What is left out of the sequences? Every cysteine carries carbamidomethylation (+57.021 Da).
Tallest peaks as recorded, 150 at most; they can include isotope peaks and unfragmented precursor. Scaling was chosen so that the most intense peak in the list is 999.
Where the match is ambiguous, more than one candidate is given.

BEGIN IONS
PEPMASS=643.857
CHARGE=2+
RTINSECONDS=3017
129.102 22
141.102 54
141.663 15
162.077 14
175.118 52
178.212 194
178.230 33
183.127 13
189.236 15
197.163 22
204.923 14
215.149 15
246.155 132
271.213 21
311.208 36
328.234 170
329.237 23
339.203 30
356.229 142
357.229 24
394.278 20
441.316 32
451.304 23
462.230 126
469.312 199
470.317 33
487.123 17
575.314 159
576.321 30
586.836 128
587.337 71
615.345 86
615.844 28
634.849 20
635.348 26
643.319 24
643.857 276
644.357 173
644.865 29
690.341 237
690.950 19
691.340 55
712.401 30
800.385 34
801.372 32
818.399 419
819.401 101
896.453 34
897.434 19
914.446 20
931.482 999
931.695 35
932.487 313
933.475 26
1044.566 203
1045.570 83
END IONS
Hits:
1. K[GG]LLQDISEAR: 0.99
Mods: a diglycine remnant of ubiquitin on K1; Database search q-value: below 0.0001; Source protein: E3 ubiquitin-protein ligase RNF213 (RNF213, Q63HN8); Protein positions: 1405-1414; Organism: Homo sapiens
Identified fragments:
175.118 y1
246.155 y2
462.230 y4
575.314 y5
690.341 y6
818.399 y7
931.482 y8
1044.566 y9
356.229 b2
469.312 b3
712.401 b5
800.385 y7-H2O
801.372 y7-NH3
339.203 b2-NH3
451.304 b3-H2O
215.149 a1
328.234 a2
441.316 a3
634.849 p-H2O(2+)
635.348 p-NH3(2+)
643.857 p(2+)
329.237 a2 M+1
357.229 b2 M+1
470.317 b3 M+1
576.321 y5 M+1
644.357 p(2+) M+1
691.340 y6 M+1
819.401 y7 M+1
932.487 y8 M+1
1045.570 y9 M+1

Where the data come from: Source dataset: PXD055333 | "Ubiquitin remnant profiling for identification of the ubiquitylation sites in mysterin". Organism: Homo sapiens. The digest was prepared with trypsin. Spectra were recorded on Orbitrap Fusion Lumos using HCD fragmentation.